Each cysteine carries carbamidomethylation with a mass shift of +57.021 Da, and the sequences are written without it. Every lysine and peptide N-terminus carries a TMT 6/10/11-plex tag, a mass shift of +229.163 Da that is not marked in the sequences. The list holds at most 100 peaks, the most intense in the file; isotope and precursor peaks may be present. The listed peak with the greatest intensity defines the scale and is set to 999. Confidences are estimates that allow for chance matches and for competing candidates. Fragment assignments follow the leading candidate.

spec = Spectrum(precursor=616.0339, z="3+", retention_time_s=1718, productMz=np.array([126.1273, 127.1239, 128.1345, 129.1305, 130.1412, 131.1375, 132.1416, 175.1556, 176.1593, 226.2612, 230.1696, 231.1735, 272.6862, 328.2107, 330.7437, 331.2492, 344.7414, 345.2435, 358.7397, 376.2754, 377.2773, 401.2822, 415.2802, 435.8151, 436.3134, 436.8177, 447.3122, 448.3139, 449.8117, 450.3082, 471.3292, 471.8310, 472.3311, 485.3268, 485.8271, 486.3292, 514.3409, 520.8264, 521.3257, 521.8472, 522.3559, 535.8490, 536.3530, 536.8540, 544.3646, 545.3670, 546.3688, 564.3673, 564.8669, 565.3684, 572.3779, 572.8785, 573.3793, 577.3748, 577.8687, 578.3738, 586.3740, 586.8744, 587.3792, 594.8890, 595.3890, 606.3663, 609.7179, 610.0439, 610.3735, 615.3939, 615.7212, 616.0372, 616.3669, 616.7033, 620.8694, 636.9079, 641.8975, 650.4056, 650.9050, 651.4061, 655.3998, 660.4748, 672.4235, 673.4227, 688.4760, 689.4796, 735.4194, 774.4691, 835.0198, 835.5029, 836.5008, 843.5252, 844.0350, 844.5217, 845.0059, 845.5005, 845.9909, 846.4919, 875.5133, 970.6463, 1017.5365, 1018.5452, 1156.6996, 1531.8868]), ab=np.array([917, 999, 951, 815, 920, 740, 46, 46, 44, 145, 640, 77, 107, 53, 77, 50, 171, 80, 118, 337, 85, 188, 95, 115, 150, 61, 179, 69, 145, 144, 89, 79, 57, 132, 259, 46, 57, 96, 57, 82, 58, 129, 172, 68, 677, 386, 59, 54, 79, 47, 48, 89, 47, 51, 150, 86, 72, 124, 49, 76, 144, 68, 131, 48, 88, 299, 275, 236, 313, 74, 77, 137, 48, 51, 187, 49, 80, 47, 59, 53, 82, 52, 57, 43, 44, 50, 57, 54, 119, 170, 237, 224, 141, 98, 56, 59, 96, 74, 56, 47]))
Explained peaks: [(126.13, "reporter ion"), (127.12, "reporter ion"), (128.13, "reporter ion"), (129.13, "reporter ion"), (130.14, "reporter ion"), (131.14, "reporter ion"), (132.14, "reporter ion isotope"), (230.17, "whole tag"), (231.17, "whole tag isotope"), (358.74, "b2²⁺"), (376.28, "y1"), (377.28, "y1 isotope"), (415.28, "b3²⁺"), (520.83, "b5²⁺"), (521.33, "b5²⁺ isotope"), (606.37, "y3"), (616.04, "prec³⁺"), (616.37, "prec³⁺ isotope"), (616.70, "prec³⁺ 2nd isotope"), (620.87, "b7²⁺"), (688.48, "a2"), (689.48, "a2 isotope"), (735.42, "y4"), (1017.54, "y7"), (1018.55, "y7 isotope")]
Interpretation: EKLPNAETEK, 90%
Mods: only the fixed ones
Share of listed intensity explained: 49%
Cleavages seen: 6 of 9
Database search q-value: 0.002
Source protein: Transmembrane protein 186 (TMEM186, Q96B77)
Residues: 46-55
Organism: Homo sapiens
Neutral mass: 1845.080 Da
Order not shown by the fragments: E1-K2, P4-N5, T8-E9

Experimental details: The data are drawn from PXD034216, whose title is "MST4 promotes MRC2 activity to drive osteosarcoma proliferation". Taxonomy: Homo sapiens. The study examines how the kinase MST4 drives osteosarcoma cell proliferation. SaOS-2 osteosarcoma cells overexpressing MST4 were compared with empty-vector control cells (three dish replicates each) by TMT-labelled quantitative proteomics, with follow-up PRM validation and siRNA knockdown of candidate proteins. Recorded for this sample: strain: SaOS-2; material: osteosarcoma cells; tmt mix: MST4 overexpression and empty vector control, three replicates each. Protease for the digest: trypsin. Instrument = Orbitrap Fusion; fragmentation = HCD.